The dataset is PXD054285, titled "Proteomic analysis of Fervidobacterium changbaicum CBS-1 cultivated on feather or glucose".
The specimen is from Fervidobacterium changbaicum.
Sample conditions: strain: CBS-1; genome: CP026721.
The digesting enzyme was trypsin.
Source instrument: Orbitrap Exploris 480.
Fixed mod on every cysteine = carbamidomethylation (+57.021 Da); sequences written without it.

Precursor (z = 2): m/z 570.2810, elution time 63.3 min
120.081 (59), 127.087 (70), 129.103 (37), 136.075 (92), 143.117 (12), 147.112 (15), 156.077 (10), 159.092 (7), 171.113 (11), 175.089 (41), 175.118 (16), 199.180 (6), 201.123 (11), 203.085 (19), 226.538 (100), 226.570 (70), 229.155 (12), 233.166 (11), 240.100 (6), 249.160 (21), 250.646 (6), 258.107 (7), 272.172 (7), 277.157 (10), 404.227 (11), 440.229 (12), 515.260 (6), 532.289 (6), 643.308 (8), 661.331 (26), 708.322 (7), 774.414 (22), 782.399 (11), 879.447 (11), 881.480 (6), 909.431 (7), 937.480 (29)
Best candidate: AMYIEQWAK (confident, 99%)
Formula: C53H78N12O14S; Calculated monoisotopic mass: 1138.5481 Da; Explained intensity: 39%; Cleavages seen: 6 of 8; Source protein: ABC transporter substrate-binding protein (CBS1_04840, A0ABX5QRL8); Precursor neutral mass: 1138.547 Da; Specificity: one end was not made by the enzyme; Order not fixed by the main ion series: A1-M2, W7-A8
Interpreted peaks:
136.075,immonium Y
175.089,a2
129.103,y1-H2O
937.480,y7
661.331,y5
774.414,y6
203.085,b2
147.112,y1
201.123,y2-NH3
404.227,y3
159.092,immonium W
532.289,y4
515.260,y4-NH3